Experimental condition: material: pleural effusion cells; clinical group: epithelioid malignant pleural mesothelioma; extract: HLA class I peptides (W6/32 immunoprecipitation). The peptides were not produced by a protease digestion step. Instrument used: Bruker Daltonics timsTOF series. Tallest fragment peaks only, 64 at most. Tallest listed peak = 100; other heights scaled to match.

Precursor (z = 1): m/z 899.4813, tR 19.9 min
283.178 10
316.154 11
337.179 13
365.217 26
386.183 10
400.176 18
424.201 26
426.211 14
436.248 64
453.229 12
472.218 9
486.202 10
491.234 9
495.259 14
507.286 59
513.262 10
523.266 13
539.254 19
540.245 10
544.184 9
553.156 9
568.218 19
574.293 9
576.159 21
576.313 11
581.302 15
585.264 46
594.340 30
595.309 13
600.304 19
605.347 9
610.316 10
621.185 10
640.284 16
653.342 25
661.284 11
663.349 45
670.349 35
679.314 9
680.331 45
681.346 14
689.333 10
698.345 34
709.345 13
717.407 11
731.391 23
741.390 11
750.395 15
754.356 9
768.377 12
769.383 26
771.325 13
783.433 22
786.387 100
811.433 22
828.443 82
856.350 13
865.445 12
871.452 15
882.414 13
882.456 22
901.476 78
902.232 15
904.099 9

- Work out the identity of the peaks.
  337.179 → b4
365.217 → int PPAV
436.248 → b5
507.286 → b6
513.262 → int PAVASS
576.313 → b7-H2O
594.340 → b7
663.349 → b8-H2O
681.346 → b8
731.391 → y8
750.395 → b9-H2O
768.377 → b9
828.443 → y9
882.456 → parent-NH3

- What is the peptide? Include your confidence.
    APPAVASSSL [0.99]

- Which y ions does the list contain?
  y8 and y9.

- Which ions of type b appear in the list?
  b4, b5, b6, b7, b8 and b9.

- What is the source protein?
  SERTA domain-containing protein 1 (SERTAD1, Q9UHV2), residues 36 to 45.

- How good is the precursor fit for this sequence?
  Error -2.2 ppm vs. calculated m/z 899.4833.